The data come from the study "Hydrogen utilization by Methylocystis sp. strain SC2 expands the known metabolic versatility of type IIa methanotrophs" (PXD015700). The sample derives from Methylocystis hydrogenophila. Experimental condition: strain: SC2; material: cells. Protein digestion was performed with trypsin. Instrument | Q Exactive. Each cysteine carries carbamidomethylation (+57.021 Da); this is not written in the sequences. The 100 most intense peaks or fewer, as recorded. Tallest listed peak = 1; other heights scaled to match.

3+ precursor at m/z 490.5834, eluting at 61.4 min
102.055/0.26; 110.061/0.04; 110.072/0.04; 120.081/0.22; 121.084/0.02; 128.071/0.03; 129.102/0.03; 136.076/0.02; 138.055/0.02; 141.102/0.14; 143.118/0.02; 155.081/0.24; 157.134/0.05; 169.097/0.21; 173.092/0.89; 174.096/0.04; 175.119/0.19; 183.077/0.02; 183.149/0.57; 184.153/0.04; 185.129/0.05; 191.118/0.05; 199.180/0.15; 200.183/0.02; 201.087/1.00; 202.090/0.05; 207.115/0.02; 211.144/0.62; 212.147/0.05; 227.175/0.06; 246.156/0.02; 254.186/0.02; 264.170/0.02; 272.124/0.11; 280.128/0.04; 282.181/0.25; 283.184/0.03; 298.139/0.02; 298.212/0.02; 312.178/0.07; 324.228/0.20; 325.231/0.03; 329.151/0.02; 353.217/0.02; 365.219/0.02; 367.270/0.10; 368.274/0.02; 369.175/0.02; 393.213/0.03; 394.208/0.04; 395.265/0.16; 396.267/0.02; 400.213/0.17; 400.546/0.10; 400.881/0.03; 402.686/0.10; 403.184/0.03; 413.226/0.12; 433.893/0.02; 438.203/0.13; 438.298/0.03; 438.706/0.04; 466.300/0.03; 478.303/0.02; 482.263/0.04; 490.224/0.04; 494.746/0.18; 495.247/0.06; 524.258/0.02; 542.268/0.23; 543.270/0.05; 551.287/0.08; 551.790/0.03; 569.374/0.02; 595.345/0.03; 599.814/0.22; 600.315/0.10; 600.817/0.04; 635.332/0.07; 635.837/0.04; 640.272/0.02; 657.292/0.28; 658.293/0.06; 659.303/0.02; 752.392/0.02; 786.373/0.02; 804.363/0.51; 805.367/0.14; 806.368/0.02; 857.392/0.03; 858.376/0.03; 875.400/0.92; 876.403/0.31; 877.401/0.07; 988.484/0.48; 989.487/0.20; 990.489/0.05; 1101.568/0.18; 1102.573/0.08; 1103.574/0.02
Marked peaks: 102.06 (E immonium) | 110.07 (H immonium) | 120.08 (F immonium) | 121.08 (F immonium+i) | 141.10 (int AP-28) | 157.13 (int IA-28) | 169.10 (int AP) | 173.09 (a2) | 174.10 (a2+i) | 175.12 (y1) | 183.08 (b2-18) | 183.15 (int PL-28) | 184.15 (int PL-28+i) | 185.13 (int IA) | 199.18 (int LI-28) | 200.18 (int LI-28+i) | 201.09 (b2) | 202.09 (b2+i) | 207.12 (y3(2+)) | 211.14 (int PL) | 212.15 (int PL+i) | 227.18 (int LI) | 272.12 (b3) | 280.13 (int EAP-18) | 282.18 (int APL) | 283.18 (int APL+i) | 298.14 (int EAP) | 298.21 (int LIA) | 312.18 (y2) | 324.23 (int PLI) | 325.23 (int PLI+i) | 329.15 (y5(2+)) | 369.18 (b4) | 395.27 (int APLI) | 396.27 (int APLI+i) | 400.21 (y10(3+)) | 400.55 (y10(3+)+i) | 400.88 (y10(3+)+2i) | 402.69 (y6(2+)) | 403.18 (y6(2+)+i) | 413.23 (y3) | 438.20 (y7(2+)) | 438.71 (y7(2+)+i) | 482.26 (b5) | 494.75 (y8(2+)) | 495.25 (y8(2+)+i) | 524.26 (y4-18) | 542.27 (y4) | 543.27 (y4+i) | 551.29 (y9(2+)) | 551.79 (y9(2+)+i) | 595.35 (b6) | 599.81 (y10(2+)) | 600.32 (y10(2+)+i) | 600.82 (y10(2+)+2i) | 635.33 (y11(2+)) | 635.84 (y11(2+)+i) | 640.27 (y5-17) | 657.29 (y5) | 658.29 (y5+i) | 804.36 (y6) | 805.37 (y6+i) | 806.37 (y6+2i) | 857.39 (y7-18) | 858.38 (y7-17) | 875.40 (y7) | 876.40 (y7+i) | 877.40 (y7+2i) | 988.48 (y8) | 989.49 (y8+i) | 990.49 (y8+2i) | 1101.57 (y9) | 1102.57 (y9+i) | 1103.57 (y9+2i)
Peptide: AEAPLIAFDETHR (very high)
Modifications: none | Formula: C65H100N18O21 | Matched intensity: 92% | Backbone bonds with an ion: 11 of 12 | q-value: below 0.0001 | Measured neutral mass: 1468.728 Da | Residues whose order the peaks leave open: A1-E2